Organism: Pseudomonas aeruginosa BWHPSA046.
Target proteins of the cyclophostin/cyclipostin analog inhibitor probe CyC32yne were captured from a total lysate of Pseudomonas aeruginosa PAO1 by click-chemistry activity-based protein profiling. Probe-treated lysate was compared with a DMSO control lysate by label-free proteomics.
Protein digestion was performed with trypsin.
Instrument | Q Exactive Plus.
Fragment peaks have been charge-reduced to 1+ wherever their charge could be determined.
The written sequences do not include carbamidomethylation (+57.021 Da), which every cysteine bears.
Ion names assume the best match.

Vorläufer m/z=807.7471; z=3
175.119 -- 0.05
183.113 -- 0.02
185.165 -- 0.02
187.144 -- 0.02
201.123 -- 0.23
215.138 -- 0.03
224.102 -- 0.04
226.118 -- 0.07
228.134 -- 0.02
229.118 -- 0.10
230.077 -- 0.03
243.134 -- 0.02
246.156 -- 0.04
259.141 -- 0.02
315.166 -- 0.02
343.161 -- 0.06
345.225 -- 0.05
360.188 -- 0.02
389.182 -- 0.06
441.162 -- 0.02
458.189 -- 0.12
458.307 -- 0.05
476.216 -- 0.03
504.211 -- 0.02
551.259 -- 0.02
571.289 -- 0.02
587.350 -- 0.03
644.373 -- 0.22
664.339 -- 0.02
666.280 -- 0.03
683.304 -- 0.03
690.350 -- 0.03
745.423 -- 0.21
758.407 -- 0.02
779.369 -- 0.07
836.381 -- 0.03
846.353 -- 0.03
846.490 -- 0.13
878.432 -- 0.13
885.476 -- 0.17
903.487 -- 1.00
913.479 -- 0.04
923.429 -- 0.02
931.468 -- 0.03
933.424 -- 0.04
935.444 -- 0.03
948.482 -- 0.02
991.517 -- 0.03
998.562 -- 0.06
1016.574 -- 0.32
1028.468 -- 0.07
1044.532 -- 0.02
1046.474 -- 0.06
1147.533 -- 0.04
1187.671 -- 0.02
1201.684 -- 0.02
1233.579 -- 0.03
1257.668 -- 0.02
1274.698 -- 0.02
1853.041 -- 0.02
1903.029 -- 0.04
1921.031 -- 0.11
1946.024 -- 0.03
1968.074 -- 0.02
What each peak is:
175.12 → y1+
246.16 → y2+
345.23 → y3+
458.31 → y4+
587.35 → y5+
644.37 → y6+
745.42 → y7+
903.49 → y9+
1016.57 → y10+
1187.67 → y11+
1274.70 → y12+
229.12 → b2+
343.16 → b3+
458.19 → b4+
683.30 → b6+
846.35 → b7+
1046.47 → b9+
1147.53 → b10+
885.48 → y9-H2O+
998.56 → y10-H2O+
1257.67 → y12-NH3+
1946.02 → y18-H2O+
441.16 → b4-NH3+
666.28 → b6-NH3+
1028.47 → b9-H2O+
201.12 → a2+
315.17 → a3+
187.14 → int. IT-CO
215.14 → int. IT
226.12 → int. PQ
228.13 → int. LN
230.08 → int. ND
243.13 → int. EI
259.14 → int. SK(+43.01)
360.19 → int. TSK(+43.01)
389.18 → int. PQY
476.22 → int. PQYS
504.21 → int. DPQY
690.35 → int. PQYSIT
Proposed peptide: DLNDPQYSITSK(+43.01)IGTTGEIVAR - strong, 90%
Chemical formula: C103H169N29O38
Calculated mass: 2420.2183 Da
Backbone bonds with an ion: 17 of 21
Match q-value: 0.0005